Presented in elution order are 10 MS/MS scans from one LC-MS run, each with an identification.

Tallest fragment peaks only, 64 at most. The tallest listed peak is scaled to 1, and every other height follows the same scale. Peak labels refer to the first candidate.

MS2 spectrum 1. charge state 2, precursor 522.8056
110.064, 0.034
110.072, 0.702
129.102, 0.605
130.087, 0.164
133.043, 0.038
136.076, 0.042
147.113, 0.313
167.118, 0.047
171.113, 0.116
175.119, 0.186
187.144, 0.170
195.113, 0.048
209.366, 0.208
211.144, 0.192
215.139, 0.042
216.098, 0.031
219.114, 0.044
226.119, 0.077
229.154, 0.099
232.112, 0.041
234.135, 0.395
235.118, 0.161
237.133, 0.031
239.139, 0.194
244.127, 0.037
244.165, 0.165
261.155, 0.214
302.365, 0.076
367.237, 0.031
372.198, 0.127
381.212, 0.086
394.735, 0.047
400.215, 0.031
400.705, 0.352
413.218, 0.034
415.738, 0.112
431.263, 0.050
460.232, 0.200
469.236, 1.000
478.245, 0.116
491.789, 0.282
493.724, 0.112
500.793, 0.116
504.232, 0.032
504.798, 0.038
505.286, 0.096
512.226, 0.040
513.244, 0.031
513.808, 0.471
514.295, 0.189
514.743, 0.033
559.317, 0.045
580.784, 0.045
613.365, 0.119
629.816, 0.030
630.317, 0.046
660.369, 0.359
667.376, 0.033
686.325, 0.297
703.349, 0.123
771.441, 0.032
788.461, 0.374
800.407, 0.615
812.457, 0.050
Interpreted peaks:
147.113	y(1) +K
261.155	y(2) +N
431.263	y(4) +AV
559.317	y(5) +Q
660.369	y(6) +T
788.461	y(7) +K
394.735	y(7)^2+
129.102	y(1)-H2O
130.087	y(1)-NH3
244.127	y(2)-NH3
771.441	y(7)-NH3
239.139	b(2)-H2O
367.237	b(3)-H2O
667.376	b(6)-H2O
229.154	a(2)
513.808	precursor-H2O^2+
514.295	precursor-NH3^2+
400.215	int. TQAV
Matches: {"[+42.0106]-TLKTQAVNK": 0.99}
Mods: acetylation on the N-terminus
Precursor error: -0.8 ppm
Intensity explained: 32%

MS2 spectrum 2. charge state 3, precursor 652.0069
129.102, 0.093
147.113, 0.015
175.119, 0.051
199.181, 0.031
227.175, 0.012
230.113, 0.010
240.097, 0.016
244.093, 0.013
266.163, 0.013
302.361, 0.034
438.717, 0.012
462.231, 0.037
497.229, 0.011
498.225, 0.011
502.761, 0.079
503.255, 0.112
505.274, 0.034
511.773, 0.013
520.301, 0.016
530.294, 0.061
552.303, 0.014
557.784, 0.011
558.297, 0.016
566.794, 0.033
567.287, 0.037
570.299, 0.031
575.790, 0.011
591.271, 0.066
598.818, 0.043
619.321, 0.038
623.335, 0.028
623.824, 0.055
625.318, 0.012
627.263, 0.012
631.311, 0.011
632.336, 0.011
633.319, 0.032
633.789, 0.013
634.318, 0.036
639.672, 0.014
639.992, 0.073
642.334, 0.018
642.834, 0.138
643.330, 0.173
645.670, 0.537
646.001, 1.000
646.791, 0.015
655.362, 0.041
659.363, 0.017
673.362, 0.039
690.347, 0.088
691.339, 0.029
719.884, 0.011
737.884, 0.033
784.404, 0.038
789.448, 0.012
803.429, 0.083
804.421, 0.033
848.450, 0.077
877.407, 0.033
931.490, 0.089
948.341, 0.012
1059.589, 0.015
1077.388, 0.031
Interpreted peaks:
175.119	y(1) +R
462.231	y(4) +ASE
591.271	y(5) +E
690.347	y(6) +V
803.429	y(7) +L
931.490	y(8) +Q
1059.589	y(9) +K
530.294	y(9)^2+
598.818	y(10)^2+ +H
655.362	y(11)^2+ +L
719.884	y(12)^2+ +E
784.404	y(13)^2+ +E
848.450	y(14)^2+ +K
511.773	b(8)^2+
575.790	b(9)^2+ +Q
632.336	b(10)^2+ +L
240.097	b(2)-H2O
497.229	b(4)-H2O
498.225	b(4)-NH3
627.263	b(5)-NH3
877.407	b(7)-NH3
438.717	b(7)-H2O^2+
502.761	b(8)-H2O^2+
503.255	b(8)-NH3^2+
566.794	b(9)-H2O^2+
567.287	b(9)-NH3^2+
623.335	b(10)-H2O^2+
623.824	b(10)-NH3^2+
673.362	b(11)-NH3^2+
737.884	b(12)-NH3^2+
230.113	a(2)
645.670	precursor-H2O^3+
646.001	precursor-NH3^3+
266.163	int. HK
Matches: {"QEKEELHKQLVEASER selected as M+1": 0.90}
Mods: none
Intensity explained: 73%
From protein: Serine/threonine-protein kinase MRCK beta (CDC42BPB, Q9Y5S2)
Organism: Homo sapiens

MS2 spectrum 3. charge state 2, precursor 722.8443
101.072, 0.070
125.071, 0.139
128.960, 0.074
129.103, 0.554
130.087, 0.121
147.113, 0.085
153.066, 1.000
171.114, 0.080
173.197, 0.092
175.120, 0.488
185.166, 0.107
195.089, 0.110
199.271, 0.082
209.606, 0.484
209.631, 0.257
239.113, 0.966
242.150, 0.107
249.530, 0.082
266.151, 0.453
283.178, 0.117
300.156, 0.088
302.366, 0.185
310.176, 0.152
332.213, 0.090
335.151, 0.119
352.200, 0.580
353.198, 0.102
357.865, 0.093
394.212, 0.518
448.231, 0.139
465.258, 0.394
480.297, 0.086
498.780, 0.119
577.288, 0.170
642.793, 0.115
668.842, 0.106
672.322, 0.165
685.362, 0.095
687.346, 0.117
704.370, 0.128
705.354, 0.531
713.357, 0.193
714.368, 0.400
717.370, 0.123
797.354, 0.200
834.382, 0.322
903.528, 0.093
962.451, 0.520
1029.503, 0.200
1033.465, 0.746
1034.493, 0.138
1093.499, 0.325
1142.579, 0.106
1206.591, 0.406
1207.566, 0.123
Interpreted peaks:
175.120	y(1) +R
335.151	y(2) +C[+57.0215]
448.231	y(3) +L
577.288	y(4) +E
834.382	y(6) +EQ
962.451	y(7) +Q
1033.465	y(8) +A
153.066	b(2)-H2O
266.151	b(3)-H2O
394.212	b(4)-H2O
1093.499	b(10)-NH3
101.072	imm(Q)
Matches: {"[+42.0106]-AGLQAQEQELC[+57.0215]R": 0.90}
Mods: acetylation on the N-terminus and carbamidomethylation on C11
Precursor error: -2.5 ppm
Intensity explained: 36%
From protein: Serine/threonine-protein kinase MRCK gamma (CDC42BPG, Q6DT37)
Organism: Homo sapiens

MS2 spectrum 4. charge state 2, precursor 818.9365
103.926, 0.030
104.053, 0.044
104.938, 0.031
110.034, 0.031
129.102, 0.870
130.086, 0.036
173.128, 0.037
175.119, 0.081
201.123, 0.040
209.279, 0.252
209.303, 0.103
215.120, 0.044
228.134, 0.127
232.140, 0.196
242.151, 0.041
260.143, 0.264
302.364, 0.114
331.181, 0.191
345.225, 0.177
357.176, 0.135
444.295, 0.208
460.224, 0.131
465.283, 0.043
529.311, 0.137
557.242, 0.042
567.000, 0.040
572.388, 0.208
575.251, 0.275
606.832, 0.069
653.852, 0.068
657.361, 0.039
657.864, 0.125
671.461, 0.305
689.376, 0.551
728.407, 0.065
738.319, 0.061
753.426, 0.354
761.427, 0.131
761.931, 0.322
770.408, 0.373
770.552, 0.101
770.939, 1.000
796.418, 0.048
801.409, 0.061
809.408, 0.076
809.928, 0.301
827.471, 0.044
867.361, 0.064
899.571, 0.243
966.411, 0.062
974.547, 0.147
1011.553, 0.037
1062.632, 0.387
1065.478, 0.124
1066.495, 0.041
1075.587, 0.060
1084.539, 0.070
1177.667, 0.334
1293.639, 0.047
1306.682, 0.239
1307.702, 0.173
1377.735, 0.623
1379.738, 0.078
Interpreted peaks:
175.119	y(1) +R
232.140	y(2) +G
345.225	y(3) +I
444.295	y(4) +V
572.388	y(5) +K
671.461	y(6) +V
899.571	y(8) +EV
1062.632	y(9) +Y
1177.667	y(10) +D
1306.682	y(11) +E
653.852	y(11)^2+
1377.735	y(12) +A
689.376	y(12)^2+
753.426	y(13)^2+ +K
260.143	b(2) +MK
331.181	b(3) +A
460.224	b(4) +E
575.251	b(5) +D
738.319	b(6) +Y
867.361	b(7) +E
966.411	b(8) +V
1065.478	b(9) +V
557.242	b(5)-H2O
809.928	precursor-H2O^2+
104.053	imm(M)
Matches: {"MKAEDYEVVKVIGR": 0.99}
Mods: none
Precursor error: -4.3 ppm
Intensity explained: 51%
From protein: Rho-associated protein kinase 1 (ROCK1, Q13464)
Organism: Homo sapiens

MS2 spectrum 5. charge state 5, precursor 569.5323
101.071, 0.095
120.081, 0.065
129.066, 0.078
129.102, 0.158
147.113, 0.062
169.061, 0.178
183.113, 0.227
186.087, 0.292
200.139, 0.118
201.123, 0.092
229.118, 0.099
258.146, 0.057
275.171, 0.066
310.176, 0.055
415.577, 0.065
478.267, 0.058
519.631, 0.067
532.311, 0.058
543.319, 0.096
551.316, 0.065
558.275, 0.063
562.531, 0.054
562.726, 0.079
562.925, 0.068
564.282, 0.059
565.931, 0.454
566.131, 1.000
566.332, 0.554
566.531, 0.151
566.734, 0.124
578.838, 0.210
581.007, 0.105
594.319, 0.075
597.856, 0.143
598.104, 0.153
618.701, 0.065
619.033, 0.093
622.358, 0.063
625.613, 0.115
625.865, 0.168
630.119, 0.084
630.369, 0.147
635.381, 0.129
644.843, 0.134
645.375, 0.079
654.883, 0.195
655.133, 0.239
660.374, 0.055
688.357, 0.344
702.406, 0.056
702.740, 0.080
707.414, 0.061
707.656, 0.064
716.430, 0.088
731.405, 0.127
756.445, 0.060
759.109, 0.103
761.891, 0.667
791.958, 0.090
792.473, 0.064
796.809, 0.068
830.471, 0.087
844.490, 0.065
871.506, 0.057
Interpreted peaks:
147.113	y(1) +K
275.171	y(2) +Q
532.311	y(4) +KE
716.430	y(6) +AL
844.490	y(7) +Q
543.319	y(9)^2+ +LQ
578.838	y(10)^2+ +A
635.381	y(11)^2+ +L
756.445	y(13)^2+ +EI
791.958	y(14)^2+ +A
702.406	y(18)^3+
759.109	y(20)^3+ +AV
796.809	y(21)^3+ +L
731.405	b(13)^2+
129.102	y(1)-H2O
258.146	y(2)-NH3
478.267	y(8)-NH3^2+
310.176	b(3)-NH3
551.316	b(5)-H2O
622.358	b(6)-H2O
871.506	b(16)-NH3^2+
101.071	a(1)
200.139	a(2)
565.931	precursor-H2O^5+
566.131	precursor-NH3^5+
566.332	precursor-NH3^5+ 13C
566.531	precursor-NH3^5+ 13C2
566.734	precursor-NH3^5+ 13C3
702.740	y(18)^3+ 13C
Matches: {"QVVELAVKEHKAEILALQQALKEQK": 0.99}
Mods: none
Precursor error: -1.0 ppm
Intensity explained: 49%
From protein: Citron Rho-interacting kinase (CIT, O14578)
Organism: Homo sapiens

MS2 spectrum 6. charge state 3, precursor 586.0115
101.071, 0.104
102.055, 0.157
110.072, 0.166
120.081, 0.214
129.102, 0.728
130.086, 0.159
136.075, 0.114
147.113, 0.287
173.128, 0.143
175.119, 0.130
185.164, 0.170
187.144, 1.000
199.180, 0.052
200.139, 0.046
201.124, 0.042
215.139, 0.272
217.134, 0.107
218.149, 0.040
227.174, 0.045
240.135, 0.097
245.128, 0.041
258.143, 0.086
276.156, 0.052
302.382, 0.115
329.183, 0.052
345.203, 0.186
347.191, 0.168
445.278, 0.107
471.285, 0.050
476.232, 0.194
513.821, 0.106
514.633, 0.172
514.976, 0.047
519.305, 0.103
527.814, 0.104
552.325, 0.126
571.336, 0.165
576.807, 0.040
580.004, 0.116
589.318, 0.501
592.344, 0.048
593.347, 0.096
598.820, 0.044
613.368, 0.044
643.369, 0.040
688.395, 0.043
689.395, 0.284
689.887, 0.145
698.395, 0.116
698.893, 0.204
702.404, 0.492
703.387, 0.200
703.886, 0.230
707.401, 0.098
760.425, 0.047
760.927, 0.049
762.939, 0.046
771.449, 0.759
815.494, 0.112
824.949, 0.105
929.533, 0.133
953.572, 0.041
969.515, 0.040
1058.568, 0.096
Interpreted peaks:
147.113	y(1) +K
276.156	y(2) +E
347.191	y(3) +A
476.232	y(4) +E
589.318	y(5) +L
702.404	y(6) +L
815.494	y(7) +L
929.533	y(8) +N
1058.568	y(9) +E
643.369	y(11)^2+ +KV
707.401	y(12)^2+ +Q
771.449	y(13)^2+ +K
514.633	y(13)^3+
215.139	b(2) +TL
471.285	b(4) +KQ
527.814	b(9)^2+
129.102	y(1)-H2O
130.086	y(1)-NH3
258.143	y(2)-H2O
329.183	y(3)-H2O
698.395	y(12)-H2O^2+
698.893	y(12)-NH3^2+
762.939	y(13)-NH3^2+
519.305	b(9)-NH3^2+
187.144	a(2)
580.004	precursor-H2O^3+
199.180	int. LL-CO
227.174	int. LL
101.071	imm(Q)
102.055	imm(E)
Matches: {"TLKQKVENLLLEAEK": 0.99}
Mods: none
Precursor error: -0.9 ppm
Intensity explained: 64%
From protein: Rho-associated protein kinase 2 (ROCK2, O75116)
Organism: Homo sapiens

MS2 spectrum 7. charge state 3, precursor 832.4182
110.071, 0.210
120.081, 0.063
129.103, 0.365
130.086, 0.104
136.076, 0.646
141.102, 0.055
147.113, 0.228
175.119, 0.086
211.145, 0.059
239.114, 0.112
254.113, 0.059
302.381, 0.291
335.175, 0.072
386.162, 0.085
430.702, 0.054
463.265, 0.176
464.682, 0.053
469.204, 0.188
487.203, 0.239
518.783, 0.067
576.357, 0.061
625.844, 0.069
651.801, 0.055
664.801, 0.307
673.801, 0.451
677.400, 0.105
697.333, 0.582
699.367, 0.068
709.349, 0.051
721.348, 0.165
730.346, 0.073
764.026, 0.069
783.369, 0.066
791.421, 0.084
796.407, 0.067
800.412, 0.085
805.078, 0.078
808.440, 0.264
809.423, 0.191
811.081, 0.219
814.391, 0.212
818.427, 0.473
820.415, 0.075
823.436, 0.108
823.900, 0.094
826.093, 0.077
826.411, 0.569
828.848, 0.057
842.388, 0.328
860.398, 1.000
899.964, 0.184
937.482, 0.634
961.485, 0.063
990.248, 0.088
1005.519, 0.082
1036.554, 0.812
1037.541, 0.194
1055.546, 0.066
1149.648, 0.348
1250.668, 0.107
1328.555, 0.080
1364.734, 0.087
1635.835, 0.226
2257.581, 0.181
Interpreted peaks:
147.113	y(1) +K
463.265	y(4) +GMK
576.357	y(5) +L
677.400	y(6) +T
808.440	y(7) +M
937.482	y(8) +E
1036.554	y(9) +V
518.783	y(9)^2+
1149.648	y(10) +L
1250.668	y(11) +T
625.844	y(11)^2+
1364.734	y(12) +N
1635.835	y(15) +PSS
818.427	y(15)^2+
899.964	y(16)^2+ +Y
1055.546	y(19)^2+ +TPI
239.114	b(2) +HT
487.203	b(4) +M[+15.9949]T
697.333	b(6) +PI
860.398	b(7) +Y
430.702	b(7)^2+
673.801	b(12)^2+
730.346	b(13)^2+ +L
129.103	y(1)-H2O
130.086	y(1)-NH3
791.421	y(7)-NH3
809.423	y(15)-H2O^2+
842.388	b(7)-H2O
664.801	b(12)-H2O^2+
721.348	b(13)-H2O^2+
811.081	precursor-CH4SO^3+
826.411	precursor-H2O^3+
211.145	int. PI
110.071	imm(H)
136.076	imm(Y)
Matches: {"HTM[+15.9949]TPIYPSSNTLVEMTLGMKK": 0.99}
Mods: oxidation on M3
Precursor error: +2.3 ppm
Intensity explained: 78%
From protein: Serine/threonine-protein kinase TBK1 (TBK1, Q9UHD2)
Organism: Homo sapiens

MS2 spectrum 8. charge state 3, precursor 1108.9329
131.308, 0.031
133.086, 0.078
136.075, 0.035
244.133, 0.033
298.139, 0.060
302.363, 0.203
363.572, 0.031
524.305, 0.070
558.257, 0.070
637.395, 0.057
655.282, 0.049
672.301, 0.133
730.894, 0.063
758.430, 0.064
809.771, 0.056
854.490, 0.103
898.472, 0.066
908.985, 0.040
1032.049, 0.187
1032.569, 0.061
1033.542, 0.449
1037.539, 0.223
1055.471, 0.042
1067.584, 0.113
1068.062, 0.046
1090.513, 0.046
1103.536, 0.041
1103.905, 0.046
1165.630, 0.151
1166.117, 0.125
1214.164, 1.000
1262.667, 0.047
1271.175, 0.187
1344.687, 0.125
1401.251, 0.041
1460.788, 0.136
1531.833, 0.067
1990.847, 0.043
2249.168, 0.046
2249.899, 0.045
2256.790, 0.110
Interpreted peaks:
854.490	y(8)
1460.788	y(14)
730.894	y(14)^2+
1531.833	y(15) +A
1032.049	y(20)^2+
1067.584	y(21)^2+ +A
1165.630	y(23)^2+ +PV
1214.164	y(24)^2+ +P
1271.175	y(25)^2+ +N
1344.687	y(26)^2+ +M[+15.9949]
1401.251	y(27)^2+ +I
1033.542	y(30)^3+ +PEA
524.305	b(5)
637.395	b(6) +I
898.472	b(8) +M[+15.9949]N
1262.667	b(12)
298.139	int. PEA
558.257	int. PEAIM[+15.9949]
672.301	int. PEAIM[+15.9949]N
136.075	imm(Y)
Matches: {"LLPEAIM[+15.9949]NPPVAPYATVAPSTLAHPQAQALAR": 0.90}
Mods: oxidation on M7
Precursor error: +2.1 ppm
Intensity explained: 68%
From protein: Protein FAM222B (FAM222B, Q8WU58)
Organism: Homo sapiens

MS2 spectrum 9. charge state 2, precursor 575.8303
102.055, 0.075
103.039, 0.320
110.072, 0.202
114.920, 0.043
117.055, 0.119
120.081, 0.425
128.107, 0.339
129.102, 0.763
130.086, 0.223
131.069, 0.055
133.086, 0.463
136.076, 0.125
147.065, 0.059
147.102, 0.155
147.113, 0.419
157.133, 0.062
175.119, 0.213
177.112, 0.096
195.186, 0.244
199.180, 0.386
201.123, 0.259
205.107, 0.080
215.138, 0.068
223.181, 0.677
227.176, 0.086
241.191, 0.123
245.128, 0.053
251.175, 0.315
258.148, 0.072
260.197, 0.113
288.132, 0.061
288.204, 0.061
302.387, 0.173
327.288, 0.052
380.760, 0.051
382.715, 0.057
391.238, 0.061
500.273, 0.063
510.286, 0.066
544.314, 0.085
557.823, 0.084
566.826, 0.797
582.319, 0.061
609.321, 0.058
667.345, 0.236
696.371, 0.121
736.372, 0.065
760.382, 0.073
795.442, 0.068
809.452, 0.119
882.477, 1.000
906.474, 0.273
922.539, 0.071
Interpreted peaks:
147.113	y(1) +K
260.197	y(2) +I
391.238	y(3) +M
667.345	y(5) +FE
795.442	y(6) +K
882.477	y(7) +S
129.102	y(1)-H2O
130.086	y(1)-NH3
251.175	b(2)-H2O
128.107	a(1)
241.191	a(2)
566.826	precursor-H2O^2+
102.055	imm(E)
120.081	imm(F)
Matches: {"[+42.0106]-LLSKFEMIK": 0.99}
Mods: acetylation on the N-terminus
Precursor error: -0.6 ppm
Intensity explained: 48%

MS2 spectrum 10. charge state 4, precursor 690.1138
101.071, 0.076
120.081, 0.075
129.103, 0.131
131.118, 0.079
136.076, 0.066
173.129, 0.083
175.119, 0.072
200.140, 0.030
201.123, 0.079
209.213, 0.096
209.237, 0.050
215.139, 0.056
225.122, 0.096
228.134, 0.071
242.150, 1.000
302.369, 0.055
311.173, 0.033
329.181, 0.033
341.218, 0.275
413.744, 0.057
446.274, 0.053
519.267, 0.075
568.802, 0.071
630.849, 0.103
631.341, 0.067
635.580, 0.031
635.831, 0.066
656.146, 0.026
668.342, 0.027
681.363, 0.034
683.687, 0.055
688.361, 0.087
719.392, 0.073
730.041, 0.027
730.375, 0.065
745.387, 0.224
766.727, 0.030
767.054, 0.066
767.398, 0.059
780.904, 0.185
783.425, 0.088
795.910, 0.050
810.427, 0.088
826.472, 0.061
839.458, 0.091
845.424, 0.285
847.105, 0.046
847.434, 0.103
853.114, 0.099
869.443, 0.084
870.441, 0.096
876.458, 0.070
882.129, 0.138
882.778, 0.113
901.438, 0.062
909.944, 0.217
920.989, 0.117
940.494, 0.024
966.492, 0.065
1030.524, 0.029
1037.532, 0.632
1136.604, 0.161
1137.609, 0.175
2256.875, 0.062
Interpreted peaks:
175.119	y(1) +R
446.274	y(4) +TAV
630.849	y(11)^2+
688.361	y(12)^2+ +D
745.387	y(13)^2+ +N
780.904	y(14)^2+ +A
845.424	y(15)^2+ +E
909.944	y(16)^2+ +E
966.492	y(17)^2+ +L
1030.524	y(18)^2+ +Q
730.041	y(19)^3+ +K
810.427	y(21)^3+ +LQ
853.114	y(22)^3+ +Q
882.129	y(23)^3+ +S
201.123	b(2) +LS
329.181	b(3) +Q
826.472	b(7)
413.744	b(7)^2+
901.438	y(16)-NH3^2+
311.173	b(3)-H2O
173.129	a(2)
101.071	imm(Q)
730.375	y(19)^3+ 13C
Matches: {"LSQLQKQLEEANDLLRTESDTAVR": 0.99}
Mods: none
Precursor error: -1.6 ppm
Intensity explained: 32%
From protein: Rho-associated protein kinase 1 (ROCK1, Q13464)
Organism: Homo sapiens

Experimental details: Species sampled: Homo sapiens. The sample: material: cultured breast cancer cells. Peptides were generated by digestion with trypsin. Precursor fragmentation: HCD.